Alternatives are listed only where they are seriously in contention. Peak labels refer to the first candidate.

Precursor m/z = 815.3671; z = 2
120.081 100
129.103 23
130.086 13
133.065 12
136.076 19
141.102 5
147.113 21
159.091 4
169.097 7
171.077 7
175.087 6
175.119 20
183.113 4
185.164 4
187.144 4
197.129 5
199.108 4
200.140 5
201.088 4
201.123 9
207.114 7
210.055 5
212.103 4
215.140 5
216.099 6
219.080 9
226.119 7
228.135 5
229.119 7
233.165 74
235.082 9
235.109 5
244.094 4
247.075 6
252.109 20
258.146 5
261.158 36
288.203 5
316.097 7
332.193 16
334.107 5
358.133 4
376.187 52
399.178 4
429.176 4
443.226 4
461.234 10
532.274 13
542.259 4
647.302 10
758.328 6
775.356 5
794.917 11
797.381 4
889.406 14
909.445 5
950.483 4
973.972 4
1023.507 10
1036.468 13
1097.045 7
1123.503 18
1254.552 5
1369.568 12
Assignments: 147.11 y1 +K; 332.19 y3 +AN; 461.23 y4 +E; 532.27 y5 +A; 647.30 y6 +D; 775.36 y7 +Q; 889.41 y8 +N; 1036.47 y9 +F; 1123.50 y10 +S; 1254.55 y11 +M; 261.16 b2 +FL; 376.19 b3 +D; 1369.57 b12; 129.10 y1-H2O; 130.09 y1-NH3; 443.23 y4-H2O; 758.33 y7-NH3; 233.17 a2; 201.09 int(AE); 201.12 int(LD-CO); 207.11 int(SF-CO); 216.10 int(QD-CO); 219.08 int(MS); 229.12 int(LD); 235.11 int(SF); 244.09 int(QD); 247.08 int(DM); 316.10 int(DMS-H2O); 334.11 int(DMS); 358.13 int(NQD); 429.18 int(NQDA); 120.08 imm F
Leading candidate: FLDMSFNQDAEANK
Estimated confidence: 0.99
Chemical formula: C70H104N18O25S
Bonds covered: 12 of 13
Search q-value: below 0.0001
Source protein: Vacuolar protein sorting-associated protein 13 (vps-13a, Q94010)
Residues: 1473-1486
Species: Caenorhabditis elegans

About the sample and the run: Organisms in this study: Caenorhabditis elegans and Homo sapiens. Digestion of the proteins employed trypsin. MS instrument: Q Exactive HF | fragmentation: HCD.